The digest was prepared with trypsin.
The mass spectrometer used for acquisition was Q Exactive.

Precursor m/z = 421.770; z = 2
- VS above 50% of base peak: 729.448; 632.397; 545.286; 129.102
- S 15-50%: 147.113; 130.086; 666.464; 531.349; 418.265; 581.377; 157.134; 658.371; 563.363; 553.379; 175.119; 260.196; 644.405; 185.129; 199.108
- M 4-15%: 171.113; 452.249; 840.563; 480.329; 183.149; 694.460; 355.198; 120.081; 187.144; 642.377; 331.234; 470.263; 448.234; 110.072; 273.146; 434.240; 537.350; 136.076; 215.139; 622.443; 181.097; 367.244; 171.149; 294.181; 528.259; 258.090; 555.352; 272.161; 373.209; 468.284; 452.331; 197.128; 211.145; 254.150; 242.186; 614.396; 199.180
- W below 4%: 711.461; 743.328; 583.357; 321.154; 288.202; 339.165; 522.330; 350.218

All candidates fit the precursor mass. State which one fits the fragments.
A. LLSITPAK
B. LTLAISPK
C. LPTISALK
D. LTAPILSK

Choose C, LPTISALK.

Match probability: 99%
Identified fragments: y1 = 147.11 | y2 = 260.20 | y3 = 331.23 | y4 = 418.27 | y5 = 531.35 | y6 = 632.40 | y7 = 729.45 | b2 = 211.15 | y1-18 = 129.10 | y1-17 = 130.09 | y2-18 = 242.19 | b3-18 = 294.18 | a2 = 183.15 | int(ISA-18) = 254.15 | int(ISA) = 272.16 | int(TISA) = 373.21 | int(PTISA) = 470.26